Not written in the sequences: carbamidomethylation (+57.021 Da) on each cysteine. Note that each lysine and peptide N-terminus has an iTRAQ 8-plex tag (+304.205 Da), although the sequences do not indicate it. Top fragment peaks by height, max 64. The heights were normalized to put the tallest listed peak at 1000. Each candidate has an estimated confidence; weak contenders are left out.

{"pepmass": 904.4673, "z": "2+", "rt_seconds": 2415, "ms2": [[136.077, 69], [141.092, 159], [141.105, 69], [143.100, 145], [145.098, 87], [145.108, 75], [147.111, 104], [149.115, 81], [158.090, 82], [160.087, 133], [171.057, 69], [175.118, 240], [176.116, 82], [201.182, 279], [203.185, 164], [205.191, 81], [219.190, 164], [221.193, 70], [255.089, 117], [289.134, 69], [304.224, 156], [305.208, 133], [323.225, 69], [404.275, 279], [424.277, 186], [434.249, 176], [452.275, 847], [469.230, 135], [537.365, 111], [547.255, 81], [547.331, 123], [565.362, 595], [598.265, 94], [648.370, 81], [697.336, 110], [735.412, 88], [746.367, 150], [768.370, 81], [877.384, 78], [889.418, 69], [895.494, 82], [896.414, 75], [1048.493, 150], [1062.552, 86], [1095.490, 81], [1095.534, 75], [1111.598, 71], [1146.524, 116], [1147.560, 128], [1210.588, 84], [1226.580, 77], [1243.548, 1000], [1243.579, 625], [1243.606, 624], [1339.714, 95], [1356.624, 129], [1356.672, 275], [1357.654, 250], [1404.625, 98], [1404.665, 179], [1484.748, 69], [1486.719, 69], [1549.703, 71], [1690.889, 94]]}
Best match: FLPSYQAVEYMR
Reliability: very strong
Mods: only the fixed ones
Molecular formula: C77[13C]7H126N19[15N]O22S
Precursor mass error: -4.5 ppm
Intensity explained: 36%
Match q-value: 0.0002
Species: Mus musculus
Neutral mass: 1806.920 Da
Stretches of unproven order: S4-Y5, Y10-M11
Annotation: Imm-Y (136.077) | y1-NH3 (158.090) | y1 (175.118) | y2-NH3 (289.134) | b1 (452.275) | y3 (469.230) | a2 (537.365) | b2 (565.362) | y4 (598.265) | y5 (697.336) | y6 (768.370) | y7 (896.414) | b7 (1111.598) | y9 (1146.524) | y10 (1243.579) | b9 (1339.714) | y11 (1356.672) | b10-H2O (1484.748)

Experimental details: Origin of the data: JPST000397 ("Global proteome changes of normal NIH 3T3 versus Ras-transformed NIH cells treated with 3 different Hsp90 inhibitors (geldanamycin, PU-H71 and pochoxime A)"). The sample comes from Mus musculus. Experimental condition: material: cultured fibroblast cells; time: 24 h treatment; medium: DMEM with 10% fetal bovine serum; mixed in run: normal NIH-3T3 and Ras-transformed NIH-3T3 cells treated with vehicle (DMSO), geldanamycin, PU-H71 or pochoxime A. The peptides come from proteins digested with trypsin. Mass spectrometer: TripleTOF 5600.